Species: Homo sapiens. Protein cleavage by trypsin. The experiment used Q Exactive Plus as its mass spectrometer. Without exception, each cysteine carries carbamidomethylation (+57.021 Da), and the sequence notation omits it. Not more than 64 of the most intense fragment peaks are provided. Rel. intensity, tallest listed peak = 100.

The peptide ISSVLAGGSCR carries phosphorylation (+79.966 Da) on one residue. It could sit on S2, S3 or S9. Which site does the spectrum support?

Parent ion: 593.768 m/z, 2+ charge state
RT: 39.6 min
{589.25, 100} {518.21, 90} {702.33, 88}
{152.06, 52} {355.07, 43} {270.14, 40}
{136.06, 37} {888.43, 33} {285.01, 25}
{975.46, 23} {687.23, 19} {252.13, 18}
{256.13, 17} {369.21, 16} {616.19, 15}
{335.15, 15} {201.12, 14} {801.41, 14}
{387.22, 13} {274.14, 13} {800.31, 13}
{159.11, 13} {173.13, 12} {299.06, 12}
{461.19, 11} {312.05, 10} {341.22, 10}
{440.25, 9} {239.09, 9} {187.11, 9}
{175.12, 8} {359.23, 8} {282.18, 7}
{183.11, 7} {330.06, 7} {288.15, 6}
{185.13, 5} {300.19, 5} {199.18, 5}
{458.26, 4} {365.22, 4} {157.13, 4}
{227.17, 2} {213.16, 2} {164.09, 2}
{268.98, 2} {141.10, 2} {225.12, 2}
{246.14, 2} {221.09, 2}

The location is S9: ISSVLAGGS(ph)CR. There is a fit between b4 at 387.22, y5 at 616.19 and y6 at 687.23 and S9, and none between b4 at 387.22, y5 at 616.19 and y6 at 687.23 and S3. S9 fits b2 at 201.12, y5 at 616.19 and y6 at 687.23; the alternative, S2, fails to.

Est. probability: 99%
Fragment annotation: {"int. LA-CO": 157.13, "int. SV-CO": 159.11, "a2": 173.13, "y1": 175.12, "b2-H2O": 183.11, "int. LA": 185.13, "int. SV": 187.11, "b2": 201.12, "int. VL": 213.16, "int. SSV-H2O": 256.13, "b3-H2O": 270.14, "int. SSV": 274.14, "int. SVL-H2O": 282.18, "b3": 288.15, "int. SVL": 300.19, "y2": 335.15, "int. VLAG": 341.22, "a4": 359.23, "b4-H2O": 369.21, "b4": 387.22, "y4-H3PO4": 461.19, "y5-H3PO4": 518.21, "y6-H3PO4": 589.25, "y5": 616.19, "y6": 687.23, "y7-H3PO4": 702.33, "y7": 800.31, "y8-H3PO4": 801.41, "y9-H3PO4": 888.43, "y10-H3PO4": 975.46}